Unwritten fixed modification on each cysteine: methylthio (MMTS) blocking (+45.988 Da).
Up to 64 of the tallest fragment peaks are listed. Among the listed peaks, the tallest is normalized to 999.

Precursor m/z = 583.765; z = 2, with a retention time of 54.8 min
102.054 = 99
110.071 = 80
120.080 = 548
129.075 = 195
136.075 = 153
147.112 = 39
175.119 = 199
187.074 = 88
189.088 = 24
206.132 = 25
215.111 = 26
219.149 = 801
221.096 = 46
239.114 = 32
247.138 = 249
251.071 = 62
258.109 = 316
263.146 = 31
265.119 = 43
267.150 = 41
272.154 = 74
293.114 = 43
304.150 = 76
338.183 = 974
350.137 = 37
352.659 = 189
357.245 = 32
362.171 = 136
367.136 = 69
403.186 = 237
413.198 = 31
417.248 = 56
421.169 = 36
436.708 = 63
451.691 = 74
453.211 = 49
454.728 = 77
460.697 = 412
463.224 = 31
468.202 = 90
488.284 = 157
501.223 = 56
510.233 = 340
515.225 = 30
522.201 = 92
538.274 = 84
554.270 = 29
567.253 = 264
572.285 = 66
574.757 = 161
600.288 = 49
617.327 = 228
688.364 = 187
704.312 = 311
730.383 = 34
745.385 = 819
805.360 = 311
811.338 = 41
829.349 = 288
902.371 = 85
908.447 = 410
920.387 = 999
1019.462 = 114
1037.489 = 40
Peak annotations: {"110.07": "immonium H", "120.08": "immonium F", "136.08": "immonium Y", "175.12": "y1", "219.15": "a2", "239.11": "internal TH", "338.18": "y2", "352.66": "y5^2", "362.17": "b3", "367.14": "internal HND", "403.19": "y6^2", "451.69": "y7-18^2", "453.21": "y3", "460.70": "y7^2", "463.22": "b4", "501.22": "y8-18^2", "510.23": "y8^2", "567.25": "y4", "574.76": "prec-18^2", "704.31": "y5", "805.36": "y6", "811.34": "b7-18", "829.35": "b7", "902.37": "y7-18", "920.39": "y7", "1019.46": "y8"}
Candidate: FVDTHNDYR (0.99)
Monoisotopic mass: 1165.5152 Da
Intensity explained: 63%
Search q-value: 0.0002
Measured neutral mass: 1165.515 Da
Peptide ends: one end was not made by the enzyme

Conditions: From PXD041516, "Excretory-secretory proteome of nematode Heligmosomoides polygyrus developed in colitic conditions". Derived from Heligmosomoides polygyrus bakeri. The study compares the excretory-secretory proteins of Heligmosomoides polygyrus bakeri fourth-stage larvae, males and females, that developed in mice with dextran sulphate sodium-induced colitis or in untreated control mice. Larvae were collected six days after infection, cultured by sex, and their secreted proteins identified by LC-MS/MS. Experimental condition: material: excretory-secretory products; time: L4 stage (6 days post infection). Proteins were proteolysed with trypsin. Measurements were performed with LTQ Orbitrap Elite as the instrument.